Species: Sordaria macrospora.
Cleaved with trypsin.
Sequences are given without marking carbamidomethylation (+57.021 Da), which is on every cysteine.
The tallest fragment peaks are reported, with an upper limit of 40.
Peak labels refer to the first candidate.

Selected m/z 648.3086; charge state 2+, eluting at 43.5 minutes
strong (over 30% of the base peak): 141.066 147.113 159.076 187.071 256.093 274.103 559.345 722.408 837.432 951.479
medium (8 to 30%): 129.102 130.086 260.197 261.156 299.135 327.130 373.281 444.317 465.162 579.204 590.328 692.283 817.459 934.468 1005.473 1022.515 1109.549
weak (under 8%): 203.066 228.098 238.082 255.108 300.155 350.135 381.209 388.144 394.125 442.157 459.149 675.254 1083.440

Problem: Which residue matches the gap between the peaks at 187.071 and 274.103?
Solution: The gap equals 87.032 and corresponds to serine (S), which has a residue mass of 87.032.

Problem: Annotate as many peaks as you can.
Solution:
y1 +K: 147.113
y2 +L: 260.197
y3 +L: 373.281
y4 +A: 444.317
y5 +D: 559.345
y6 +Y: 722.408
y7 +D: 837.432
y8 +N: 951.479
y9 +A: 1022.515
y10 +S: 1109.549
b2 +AD: 187.071
b3 +S: 274.103
y1-H2O: 129.102
y1-NH3: 130.086
b3-H2O: 256.093
b4-H2O: 327.130
b5-NH3: 442.157
a2: 159.076
int DS: 203.066
int DAL: 300.155
int YDA: 350.135
int DSAN: 388.144
int DYD: 394.125
int DYDA: 465.162

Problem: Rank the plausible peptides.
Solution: ADSANDYDALLK (confidence 99%)

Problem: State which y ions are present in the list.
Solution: y1, y2, y3, y4, y5, y6, y7, y8, y9 and y10.

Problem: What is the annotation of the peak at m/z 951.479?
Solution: The signal at m/z 951.479 is annotated y8: the last 8 residues (NDYDALLK), charge 1+.

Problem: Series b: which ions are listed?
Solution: b2 and b3.